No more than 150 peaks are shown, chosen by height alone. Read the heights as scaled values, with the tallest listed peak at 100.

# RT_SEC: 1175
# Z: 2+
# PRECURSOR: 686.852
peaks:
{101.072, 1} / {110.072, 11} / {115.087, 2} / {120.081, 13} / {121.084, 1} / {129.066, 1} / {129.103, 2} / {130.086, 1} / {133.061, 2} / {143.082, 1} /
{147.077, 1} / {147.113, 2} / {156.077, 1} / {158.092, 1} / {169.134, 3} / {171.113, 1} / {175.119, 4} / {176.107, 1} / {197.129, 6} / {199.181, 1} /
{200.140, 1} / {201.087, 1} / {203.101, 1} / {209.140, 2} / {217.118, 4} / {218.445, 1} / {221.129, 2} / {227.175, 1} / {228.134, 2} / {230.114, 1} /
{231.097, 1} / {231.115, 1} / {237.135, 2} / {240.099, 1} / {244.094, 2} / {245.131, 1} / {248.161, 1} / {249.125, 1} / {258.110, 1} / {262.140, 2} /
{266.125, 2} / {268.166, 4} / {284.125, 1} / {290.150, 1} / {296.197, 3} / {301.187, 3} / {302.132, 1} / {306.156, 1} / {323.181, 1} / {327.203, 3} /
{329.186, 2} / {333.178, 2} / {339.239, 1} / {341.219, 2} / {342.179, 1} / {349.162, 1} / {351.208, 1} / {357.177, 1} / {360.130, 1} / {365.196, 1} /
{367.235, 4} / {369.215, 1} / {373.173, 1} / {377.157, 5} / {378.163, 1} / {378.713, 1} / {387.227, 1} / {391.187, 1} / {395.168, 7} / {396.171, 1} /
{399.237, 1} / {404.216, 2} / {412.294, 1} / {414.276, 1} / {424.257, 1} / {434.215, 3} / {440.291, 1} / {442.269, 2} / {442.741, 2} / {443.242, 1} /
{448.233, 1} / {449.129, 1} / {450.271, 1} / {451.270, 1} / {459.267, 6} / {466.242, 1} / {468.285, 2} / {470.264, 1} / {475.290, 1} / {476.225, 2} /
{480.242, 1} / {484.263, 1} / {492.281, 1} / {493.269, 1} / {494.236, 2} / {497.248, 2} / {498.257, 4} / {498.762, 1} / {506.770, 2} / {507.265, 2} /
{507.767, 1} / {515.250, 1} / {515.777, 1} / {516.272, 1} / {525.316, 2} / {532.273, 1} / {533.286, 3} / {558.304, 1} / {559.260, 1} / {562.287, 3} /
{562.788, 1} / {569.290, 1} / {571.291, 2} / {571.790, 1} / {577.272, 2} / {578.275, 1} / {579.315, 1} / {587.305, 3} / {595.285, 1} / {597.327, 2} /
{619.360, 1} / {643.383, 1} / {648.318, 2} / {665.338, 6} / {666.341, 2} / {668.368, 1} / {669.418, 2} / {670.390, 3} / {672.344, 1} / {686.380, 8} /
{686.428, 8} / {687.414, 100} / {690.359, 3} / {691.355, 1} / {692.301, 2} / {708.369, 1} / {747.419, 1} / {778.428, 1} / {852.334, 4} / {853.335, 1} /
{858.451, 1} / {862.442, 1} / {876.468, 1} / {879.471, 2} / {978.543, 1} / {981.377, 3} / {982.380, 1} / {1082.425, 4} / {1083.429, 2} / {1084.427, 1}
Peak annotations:
* 101.072 = Q immonium
* 110.072 = H immonium
* 133.061 = y1
* 230.114 = a2
* 240.099 = b2-H2O
* 258.110 = b2
* 306.156 = internal PAH
* 342.179 = y3-H2O
* 365.196 = internal QHV
* 377.157 = b3-H2O
* 378.163 = b3-H2O iso1
* 395.168 = b3
* 396.171 = b3 iso1
* 434.215 = internal PAHQ
* 451.270 = internal HVTI
* 466.242 = a4
* 476.225 = b4-H2O
* 494.236 = b4
* 497.248 = y4
* 498.257 = b9-H2O^2
* 498.762 = b9-H2O^2 iso1
* 507.265 = b9^2
* 507.767 = b9^2 iso1
* 533.286 = internal PAHQV
* 558.304 = y10^2
* 562.287 = b10-H2O^2
* 562.788 = b10-H2O^2 iso1
* 571.291 = b10^2
* 571.790 = b10^2 iso1
* 577.272 = b5-H2O
* 578.275 = b5-H2O iso1
* 595.285 = b5
* 665.338 = y6
* 666.341 = y6 iso1
* 690.359 = b6-H2O
* 708.369 = b6
* 778.428 = y7
* 858.451 = b8-H2O
* 862.442 = y8-NH3
* 879.471 = y8
* 978.543 = y9
Call: EQHVTIPAHQVN (firm)
PTMs: none; Theoretical neutral mass: 1371.6895 Da; Intensity explained: 22%; Backbone bonds with an ion: 9 of 11; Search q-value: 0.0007

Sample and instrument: Cleavage enzyme: trypsin. Spectrometer: Q Exactive.